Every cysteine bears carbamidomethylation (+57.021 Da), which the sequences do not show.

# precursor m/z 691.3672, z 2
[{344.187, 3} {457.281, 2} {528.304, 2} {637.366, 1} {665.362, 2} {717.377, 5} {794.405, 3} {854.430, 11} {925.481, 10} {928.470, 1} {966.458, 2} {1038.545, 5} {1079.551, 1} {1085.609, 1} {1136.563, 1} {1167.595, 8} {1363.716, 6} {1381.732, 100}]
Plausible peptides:
1. TIELAHEN[+0.9840]GIGVK 95%
PTMs: deamidation on N8
Formula: C60H100N16O21
Calculated monoisotopic mass: 1380.7249 Da
Precursor error: -3.7 ppm
Matched intensity: 93%
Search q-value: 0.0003
Marked peaks: 1381.732 precursor | 854.430 y8 | 925.481 y9 | 1167.595 y11 | 717.377 y7 | 1038.545 y10 | 344.187 b3 | 794.405 b7 | 665.362 b6 | 966.458 b9 | 528.304 b5 | 1136.563 b11 | 1079.551 b10 | 637.366 a6

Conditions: Sampled organism(s): Phytophthora nicotianae. Conditions of this sample: material: zoospore cell body membrane fraction; time: zoospore stage; medium: V8 liquid medium, then 2% water agar for 7 days, zoospores released in water; extract: membrane-enriched (Mem-PER), SDS-PAGE gel band in-gel tryptic digest. For digestion, trypsin was used. For these measurements the instrument was timsTOF Pro.